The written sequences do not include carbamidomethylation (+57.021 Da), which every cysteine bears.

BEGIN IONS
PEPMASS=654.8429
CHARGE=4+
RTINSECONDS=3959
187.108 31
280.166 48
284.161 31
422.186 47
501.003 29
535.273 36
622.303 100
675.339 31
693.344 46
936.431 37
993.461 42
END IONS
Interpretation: (ac)-DVVMTQTPLSLPVSLGDQASISCR (confidence 0.90)
Elemental formula: C110H186N30O39S2 | Share of listed intensity explained: 77%
Fragment ions: VS internal (187.108), y3 (422.186), y4 (535.273), y5 (622.303), y6-H2O (675.339), y6 (693.344), y8 (936.431), y9 (993.461)

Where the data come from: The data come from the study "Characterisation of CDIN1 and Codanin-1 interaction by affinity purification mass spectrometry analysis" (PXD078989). The sample material stems from Homo sapiens. FLAG-M2 magnetic bead immunoprecipitation; on-bead urea denaturation, TCEP reduction, chloroacetamide alkylation, LysC/trypsin digestion, C18 stage tip cleanup (SP3 for detergent-containing samples); LC-MS/MS on Q Exactive. The sample: strain: HUDEP-2. The proteins were cleaved with trypsin. Spectra were acquired by HCD fragmentation; the instrument was Q Exactive.